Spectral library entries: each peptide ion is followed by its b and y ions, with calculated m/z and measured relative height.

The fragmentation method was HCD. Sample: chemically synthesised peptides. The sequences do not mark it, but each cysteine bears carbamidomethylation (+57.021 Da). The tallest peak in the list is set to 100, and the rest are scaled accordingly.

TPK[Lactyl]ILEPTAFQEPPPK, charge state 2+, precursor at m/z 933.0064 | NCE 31
147.113:16.7 y1
199.108:2.9 b2
244.166:17.1 y2
341.218:29.5 y3
399.224:33.6 b3
438.271:100.0 y4
457.243:0.8 y8^2+
512.308:41.0 b4
556.293:1.5 y10^2+
625.392:7.4 b5
677.356:2.3 y12^2+
695.372:2.2 y6
714.374:4.4 b12^2+
754.435:7.0 b6
913.478:5.5 y8
1014.525:6.3 y9
1023.572:3.0 b9
1111.578:28.4 y10
1170.641:4.0 b10
1240.621:21.4 y11
1353.705:20.0 y12
1466.789:22.9 y13
1666.905:5.8 y14

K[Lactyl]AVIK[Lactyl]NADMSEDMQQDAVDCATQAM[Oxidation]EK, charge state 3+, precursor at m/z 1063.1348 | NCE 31
147.113:22.2 y1
212.099:30.3 y3^2+
272.160:28.1 b2
276.155:8.4 y2
371.229:80.0 b3
423.191:53.4 y3
484.313:62.7 b4
494.228:100.0 y4
622.286:10.7 y5
684.429:43.1 b5
723.334:87.5 y6
723.843:3.0 b12^2+
794.371:21.3 y7
798.472:23.9 b6
869.509:7.0 b7
917.422:2.5 b15^2+
928.877:2.9 y16^2+
984.536:35.9 b8
1115.577:13.0 b9
1331.651:5.5 b11
1409.088:5.7 y24^2+
1446.678:23.3 b12
1577.719:6.7 b13
1705.777:14.3 b14
1833.836:8.6 b15

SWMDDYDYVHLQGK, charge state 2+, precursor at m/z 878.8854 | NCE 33
147.113:67.5 y1
204.134:26.7 y2
274.119:100.0 b2
332.193:16.2 y3
445.277:21.8 y4
582.336:44.9 y5
681.404:11.4 y6
844.468:12.6 y7
959.495:20.8 y8
1122.558:15.3 y9
1352.612:28.5 y11
1483.652:20.3 y12

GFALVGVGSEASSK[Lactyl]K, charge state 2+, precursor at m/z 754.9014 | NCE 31
147.113:6.1 y1
205.097:33.7 b2
276.134:93.4 b3
347.229:10.0 y2
389.218:34.7 b4
434.261:12.5 y3
482.751:1.0 y9^2+
488.287:5.0 b5
511.262:1.8 y10^2+
521.293:13.9 y4
545.308:6.8 b6
560.796:1.9 y11^2+
592.330:13.4 y5
617.338:1.8 y12^2+
644.377:2.7 b7
701.398:0.7 b8
721.373:4.6 y6
726.391:1.8 y14^2+
808.405:9.4 y7
865.426:63.5 y8
964.495:18.9 y9
988.510:0.2 b11
1021.516:100.0 y10
1120.584:38.5 y11
1233.668:5.5 y12
1304.706:2.0 y13
1362.690:0.4 b14